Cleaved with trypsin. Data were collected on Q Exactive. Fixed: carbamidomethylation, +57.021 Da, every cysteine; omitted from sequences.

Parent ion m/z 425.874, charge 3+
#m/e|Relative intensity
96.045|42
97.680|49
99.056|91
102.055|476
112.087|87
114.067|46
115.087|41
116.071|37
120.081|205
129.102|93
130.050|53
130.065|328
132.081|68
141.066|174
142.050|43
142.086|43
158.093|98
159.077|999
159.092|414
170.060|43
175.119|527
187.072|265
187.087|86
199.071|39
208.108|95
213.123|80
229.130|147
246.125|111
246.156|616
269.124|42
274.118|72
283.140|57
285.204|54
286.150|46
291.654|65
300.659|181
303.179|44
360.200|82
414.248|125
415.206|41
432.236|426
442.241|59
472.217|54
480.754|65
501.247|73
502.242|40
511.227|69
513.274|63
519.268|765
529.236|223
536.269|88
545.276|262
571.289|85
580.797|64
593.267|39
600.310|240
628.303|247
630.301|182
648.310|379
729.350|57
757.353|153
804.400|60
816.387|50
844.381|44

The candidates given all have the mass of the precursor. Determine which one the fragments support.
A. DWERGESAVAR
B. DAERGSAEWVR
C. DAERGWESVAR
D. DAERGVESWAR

DAERGVESWAR, choice D.

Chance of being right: 99%
Assigned peaks: 175.119 y1, 246.156 y2, 432.236 y3, 519.268 y4, 648.310 y5, 804.400 y7, 480.754 y8 2+, 545.276 y9 2+, 580.797 y10 2+, 187.072 b2, 472.217 b4, 529.236 b5, 628.303 b6, 757.353 b7, 844.381 b8, 158.093 y1-NH3, 229.130 y2-NH3, 415.206 y3-NH3, 208.108 y3-NH3 2+, 502.242 y4-NH3, 630.301 y5-H2O, 536.269 y9-H2O 2+, 511.227 b5-H2O, 159.077 a2, 600.310 a6, 729.350 a7, 816.387 a8, 246.125 internal SW-CO, 274.118 internal SW, 286.150 internal ER, 442.241 internal ERGV, 102.055 immonium E, 112.087 immonium R-NH3, 159.092 immonium W